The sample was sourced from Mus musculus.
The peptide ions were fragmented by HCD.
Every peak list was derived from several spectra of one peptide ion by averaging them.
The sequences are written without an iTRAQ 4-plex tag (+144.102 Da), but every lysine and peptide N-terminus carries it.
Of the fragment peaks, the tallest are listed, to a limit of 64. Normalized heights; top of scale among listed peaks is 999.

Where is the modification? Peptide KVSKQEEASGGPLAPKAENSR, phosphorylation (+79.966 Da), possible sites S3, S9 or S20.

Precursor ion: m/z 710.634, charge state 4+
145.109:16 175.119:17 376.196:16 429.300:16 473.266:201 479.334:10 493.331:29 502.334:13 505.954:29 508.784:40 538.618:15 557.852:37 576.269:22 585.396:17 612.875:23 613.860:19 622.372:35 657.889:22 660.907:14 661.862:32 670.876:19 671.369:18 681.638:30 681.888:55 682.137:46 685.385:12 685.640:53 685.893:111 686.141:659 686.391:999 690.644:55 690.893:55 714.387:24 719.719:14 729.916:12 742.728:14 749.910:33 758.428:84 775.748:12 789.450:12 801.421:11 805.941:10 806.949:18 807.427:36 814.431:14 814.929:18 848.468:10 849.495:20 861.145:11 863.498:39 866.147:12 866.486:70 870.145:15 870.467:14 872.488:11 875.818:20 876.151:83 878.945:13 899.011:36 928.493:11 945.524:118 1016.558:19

b7^2 at 671.369, y13^2 at 714.387 and y14^2 at 749.910 can be matched with the modification on S3, but not with it on S9. y7^2 at 473.266, y8^2 at 508.784 and y7 at 945.524 can be matched with the modification on S3, but not with it on S20. The modification is located at S3, i.e. KVS(+79.97)KQEEASGGPLAPKAENSR.

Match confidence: 0.99
Assigned peaks: 145.109 (whole tag), 175.119 (y1), 376.196 (y3), 429.300 (b4-98^2), 473.266 (y7^2), 493.331 (b5-98^2), 508.784 (y8^2), 538.618 (b11^3), 557.852 (b6-98^2), 576.269 (y5), 585.396 (b3-98), 613.860 (y10^2), 622.372 (b7-98^2), 657.889 (b8-98^2), 661.862 (y12-18^2), 670.876 (y12^2), 671.369 (b7^2), 686.141 (precursor-98^4), 686.391 (precursor-98^4+i), 714.387 (y13^2), 719.719 (y18^3), 729.916 (b10-98^2), 749.910 (y14^2), 758.428 (b11-98^2), 806.949 (b12-98^2), 807.427 (b11^2), 814.431 (y15^2), 814.929 (y15^2+i), 848.468 (y6), 863.498 (b13-98^2), 878.945 (y16^2), 899.011 (b14-98^2), 928.493 (y7-17), 945.524 (y7), 1016.558 (y8)